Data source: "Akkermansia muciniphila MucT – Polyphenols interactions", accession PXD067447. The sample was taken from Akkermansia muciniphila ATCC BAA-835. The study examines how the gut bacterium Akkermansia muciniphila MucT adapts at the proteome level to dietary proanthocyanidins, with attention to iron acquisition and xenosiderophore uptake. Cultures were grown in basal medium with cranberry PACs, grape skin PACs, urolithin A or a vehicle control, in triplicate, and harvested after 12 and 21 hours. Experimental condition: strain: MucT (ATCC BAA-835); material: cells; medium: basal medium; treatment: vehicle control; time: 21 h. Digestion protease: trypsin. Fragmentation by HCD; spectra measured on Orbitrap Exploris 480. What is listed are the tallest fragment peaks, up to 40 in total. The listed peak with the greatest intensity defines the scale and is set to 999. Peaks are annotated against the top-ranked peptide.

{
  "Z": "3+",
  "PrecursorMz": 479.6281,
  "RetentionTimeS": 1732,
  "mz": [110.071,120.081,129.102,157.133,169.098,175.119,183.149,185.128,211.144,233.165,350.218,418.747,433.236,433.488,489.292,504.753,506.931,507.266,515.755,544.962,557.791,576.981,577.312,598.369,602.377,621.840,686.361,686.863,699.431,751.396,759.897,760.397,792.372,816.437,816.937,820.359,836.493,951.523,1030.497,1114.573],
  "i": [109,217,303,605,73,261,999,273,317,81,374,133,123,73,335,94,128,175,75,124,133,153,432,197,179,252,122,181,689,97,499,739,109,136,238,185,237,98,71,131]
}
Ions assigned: 175.119 -> y1, 598.369 -> b5
Possible identities: {"RITLNLQNVPLR": "low, 60%"}
Probably mixed in: LAPIFEKYDHPLWKR/4 at m/z 479.02, with 185.128 -> b2, 489.292 -> y3, 602.377 -> y4, 699.431 -> y5, 836.493 -> y6, 951.523 -> y7, 1114.573 -> y8